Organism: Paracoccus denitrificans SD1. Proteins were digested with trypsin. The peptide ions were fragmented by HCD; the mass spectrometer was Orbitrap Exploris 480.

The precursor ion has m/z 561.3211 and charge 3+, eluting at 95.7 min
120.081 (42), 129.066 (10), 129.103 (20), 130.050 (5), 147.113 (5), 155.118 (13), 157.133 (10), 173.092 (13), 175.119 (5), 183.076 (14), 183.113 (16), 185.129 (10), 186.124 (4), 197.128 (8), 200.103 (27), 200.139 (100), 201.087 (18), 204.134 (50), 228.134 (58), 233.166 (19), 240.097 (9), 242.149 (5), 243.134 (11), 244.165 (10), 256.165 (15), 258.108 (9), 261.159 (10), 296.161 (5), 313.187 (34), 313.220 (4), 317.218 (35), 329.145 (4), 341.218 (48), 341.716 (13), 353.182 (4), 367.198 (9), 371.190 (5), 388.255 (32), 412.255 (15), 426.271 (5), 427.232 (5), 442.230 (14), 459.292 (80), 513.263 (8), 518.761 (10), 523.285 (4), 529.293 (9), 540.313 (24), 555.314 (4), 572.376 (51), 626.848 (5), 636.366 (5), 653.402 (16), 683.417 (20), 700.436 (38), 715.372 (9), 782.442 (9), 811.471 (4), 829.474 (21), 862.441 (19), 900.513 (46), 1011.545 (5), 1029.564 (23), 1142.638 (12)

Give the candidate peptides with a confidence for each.
1. NLIAQLEAEQIAALGK | 99%

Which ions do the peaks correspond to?
147.113	y(1)+
204.134	y(2)+
317.218	y(3)+
388.255	y(4)+
459.292	y(5)+
572.376	y(6)+
700.436	y(7)+
829.474	y(8)+
900.513	y(9)+
1029.564	y(10)+
1142.638	y(11)+
228.134	b(2)+
341.218	b(3)+
412.255	b(4)+
540.313	b(5)+
653.402	b(6)+
782.442	b(7)+
129.103	y(1)-H2O+
186.124	y(2)-H2O+
811.471	y(8)-H2O+
1011.545	y(10)-H2O+
626.848	y(12)-H2O++
523.285	b(5)-NH3+
636.366	b(6)-NH3+
200.139	a(2)+
313.220	a(3)+
555.314	precursor-H2O+++
157.133	internal-IA-CO
173.092	internal-EA-CO
183.076	internal-EA-H2O
185.129	internal-IA
200.103	internal-AQ
201.087	internal-EA
240.097	internal-EQ-H2O
242.149	internal-QL
243.134	internal-LE
256.165	internal-IAA
258.108	internal-EQ
313.187	internal-IAQ
329.145	internal-AEQ
353.182	internal-QLE-H2O
371.190	internal-QLE
426.271	internal-LIAQ
442.230	internal-AQLE